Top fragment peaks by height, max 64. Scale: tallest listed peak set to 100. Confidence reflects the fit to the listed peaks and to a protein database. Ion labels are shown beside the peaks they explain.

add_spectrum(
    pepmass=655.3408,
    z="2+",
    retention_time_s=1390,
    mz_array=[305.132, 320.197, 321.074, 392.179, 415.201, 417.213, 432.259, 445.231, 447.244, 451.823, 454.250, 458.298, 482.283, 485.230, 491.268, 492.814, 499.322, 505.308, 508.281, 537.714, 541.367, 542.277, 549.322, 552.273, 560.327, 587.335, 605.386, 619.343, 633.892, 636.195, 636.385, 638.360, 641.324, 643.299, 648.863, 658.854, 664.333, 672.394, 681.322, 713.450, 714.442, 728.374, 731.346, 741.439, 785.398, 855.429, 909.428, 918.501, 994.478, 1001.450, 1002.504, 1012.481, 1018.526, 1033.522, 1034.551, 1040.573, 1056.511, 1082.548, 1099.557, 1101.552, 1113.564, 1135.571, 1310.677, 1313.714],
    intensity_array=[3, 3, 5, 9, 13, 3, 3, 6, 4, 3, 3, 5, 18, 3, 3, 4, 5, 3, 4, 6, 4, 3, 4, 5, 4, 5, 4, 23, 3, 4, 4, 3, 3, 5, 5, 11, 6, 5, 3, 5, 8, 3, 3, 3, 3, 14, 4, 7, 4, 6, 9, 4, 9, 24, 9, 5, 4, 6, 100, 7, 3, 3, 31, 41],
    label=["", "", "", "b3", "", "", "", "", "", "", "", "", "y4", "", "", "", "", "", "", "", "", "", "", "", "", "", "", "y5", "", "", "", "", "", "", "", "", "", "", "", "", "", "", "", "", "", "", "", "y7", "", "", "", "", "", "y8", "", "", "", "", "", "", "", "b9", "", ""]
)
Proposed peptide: YLDWIHGHIR
Probability correct: 98%
Not ruled out: none
Mods: none | Calculated monoisotopic mass: 1308.6727 Da | Intensity explained: 16% | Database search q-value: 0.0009 | Organism: Homo sapiens | Precursor neutral mass: 1308.667 Da | Order taken from the database: Y1-L2, W4-I5, G7-I9

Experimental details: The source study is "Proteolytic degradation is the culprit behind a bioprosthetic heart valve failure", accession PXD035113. Source organism: Homo sapiens. Proteolytic enzyme: trypsin. Instrument used: maXis.